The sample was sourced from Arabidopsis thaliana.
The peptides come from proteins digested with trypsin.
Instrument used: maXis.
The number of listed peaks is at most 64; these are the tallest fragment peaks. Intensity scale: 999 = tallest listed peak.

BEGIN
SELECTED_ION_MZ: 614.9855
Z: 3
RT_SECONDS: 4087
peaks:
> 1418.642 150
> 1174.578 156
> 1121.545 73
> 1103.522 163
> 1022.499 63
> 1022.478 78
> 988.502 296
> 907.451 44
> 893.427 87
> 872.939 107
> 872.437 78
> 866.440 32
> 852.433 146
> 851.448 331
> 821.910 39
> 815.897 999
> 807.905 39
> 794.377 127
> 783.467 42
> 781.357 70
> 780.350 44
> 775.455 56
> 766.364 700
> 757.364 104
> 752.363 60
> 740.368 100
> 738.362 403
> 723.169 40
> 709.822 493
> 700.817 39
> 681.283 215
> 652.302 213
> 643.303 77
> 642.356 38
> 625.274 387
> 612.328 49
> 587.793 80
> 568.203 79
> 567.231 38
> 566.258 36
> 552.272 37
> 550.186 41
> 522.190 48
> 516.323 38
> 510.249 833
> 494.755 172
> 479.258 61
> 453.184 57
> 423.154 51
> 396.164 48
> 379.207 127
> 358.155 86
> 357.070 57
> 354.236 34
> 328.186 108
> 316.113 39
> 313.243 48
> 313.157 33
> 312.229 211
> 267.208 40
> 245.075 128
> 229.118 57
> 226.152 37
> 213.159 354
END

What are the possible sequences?
VLVLDEADHLLDMGFR (99%)

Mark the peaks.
[(815.897, "y(14)++"), (510.249, "y(4)"), (766.364, "y(13)++"), (709.822, "y(12)++"), (738.362, "y(6)"), (625.274, "y(5)"), (213.159, "b(2)"), (851.448, "y(7)"), (988.502, "y(8)"), (652.302, "y(11)++"), (312.229, "b(3)"), (494.755, "y(8)++"), (1103.522, "y(9)"), (1174.578, "y(10)"), (1418.642, "y(12)"), (245.075, "int. DE"), (379.207, "y(3)"), (328.186, "int. VLD"), (872.939, "y(15)++ M+1"), (757.364, "y(13)-H2O++"), (587.793, "y(10)++"), (872.437, "y(15)++"), (643.303, "y(11)-H2O++"), (479.258, "int. DHLL"), (229.118, "int. LD"), (316.113, "int. DEA"), (700.817, "y(12)-H2O++"), (552.272, "y(9)++")]

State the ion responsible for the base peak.
The peak at m/z 815.897 is assigned to y(14)++, which represents the last 14 residues (VLDEADHLLDMGFR), charge 2+.

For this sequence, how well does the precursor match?
m/z calculated: 614.9855. Resulting error: +0.1 ppm.

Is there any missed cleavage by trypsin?
No missed sites.